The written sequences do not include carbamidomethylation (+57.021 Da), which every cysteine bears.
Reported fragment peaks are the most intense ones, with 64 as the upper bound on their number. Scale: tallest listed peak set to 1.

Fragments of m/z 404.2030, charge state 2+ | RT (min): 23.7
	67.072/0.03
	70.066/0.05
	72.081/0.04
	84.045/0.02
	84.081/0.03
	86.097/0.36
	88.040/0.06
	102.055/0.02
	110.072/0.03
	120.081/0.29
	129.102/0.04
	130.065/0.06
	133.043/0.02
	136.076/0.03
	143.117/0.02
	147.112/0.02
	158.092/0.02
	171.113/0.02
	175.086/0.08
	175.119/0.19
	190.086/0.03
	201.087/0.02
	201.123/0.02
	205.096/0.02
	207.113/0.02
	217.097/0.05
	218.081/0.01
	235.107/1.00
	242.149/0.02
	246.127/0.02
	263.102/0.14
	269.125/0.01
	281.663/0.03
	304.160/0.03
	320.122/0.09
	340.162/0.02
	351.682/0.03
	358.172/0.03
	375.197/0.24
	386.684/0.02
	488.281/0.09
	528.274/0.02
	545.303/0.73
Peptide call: DFGLAER
Estimated probability: 0.99
Modifications: none
Molecular formula: C35H54N10O12
Theoretical neutral mass: 806.3923 Da
Mass error: -1.0 ppm
Backbone bonds with an ion: 5 of 6
Source protein: Glucose-methanol-choline oxidoreductase N-terminal domain-containing protein (NEZAVI_LOCUS556, A0A9P0DYD9)
Organism: Nezara viridula
Observed mass: 806.391 Da
Order not shown by the fragments: D1-F2
Peak assignments:
E-H2O immonium	84.045
L/I immonium	86.097
a1	88.040
E immonium	102.055
F immonium	120.081
GL-CO internal	143.117
y1-NH3	158.092
GL internal	171.113
y1	175.119
AE internal	201.087
FG internal	205.096
a2	235.107
GLA internal	242.149
b2	263.102
y2	304.160
b3	320.122
y3-NH3	358.172
y3	375.197
y4	488.281
y5-NH3	528.274
y5	545.303

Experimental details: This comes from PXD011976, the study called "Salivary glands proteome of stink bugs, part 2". Taxon: Nezara viridula. The sample: material: salivary glands; sex and stage: mature female; extract: soluble protein extract, trypsin digest. The digestion used trypsin. The peptides were measured on Q Exactive Plus.